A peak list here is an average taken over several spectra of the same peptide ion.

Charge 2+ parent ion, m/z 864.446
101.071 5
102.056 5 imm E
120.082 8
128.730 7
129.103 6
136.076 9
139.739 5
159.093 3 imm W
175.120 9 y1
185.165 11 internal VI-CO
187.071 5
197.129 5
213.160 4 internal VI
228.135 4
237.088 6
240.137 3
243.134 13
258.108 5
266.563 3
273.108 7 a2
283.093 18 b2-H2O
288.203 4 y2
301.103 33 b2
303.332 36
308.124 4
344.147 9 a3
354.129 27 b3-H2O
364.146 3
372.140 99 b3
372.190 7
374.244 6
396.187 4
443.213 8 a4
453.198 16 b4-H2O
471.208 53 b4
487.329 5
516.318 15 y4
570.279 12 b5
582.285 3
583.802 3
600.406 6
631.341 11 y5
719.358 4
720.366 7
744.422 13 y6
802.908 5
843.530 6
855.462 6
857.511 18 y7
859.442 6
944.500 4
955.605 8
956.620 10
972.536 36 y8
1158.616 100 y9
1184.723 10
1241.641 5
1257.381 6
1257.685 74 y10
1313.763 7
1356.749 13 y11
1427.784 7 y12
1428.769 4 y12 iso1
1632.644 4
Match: [Acetyl]-EEAVVWDILDEVIR (99%)
Formula: C78H122N18O26 | Calculated mass: 1726.8778 Da | Bond coverage: 11 of 13 | From protein: DNA-directed RNA polymerase subunit beta' (rpoC, P0A8T7) | Organism: Escherichia coli | Residues the ladder does not order: E1-E2, E11-V12

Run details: Biological source: Escherichia coli. MS/MS fragmentation: HCD.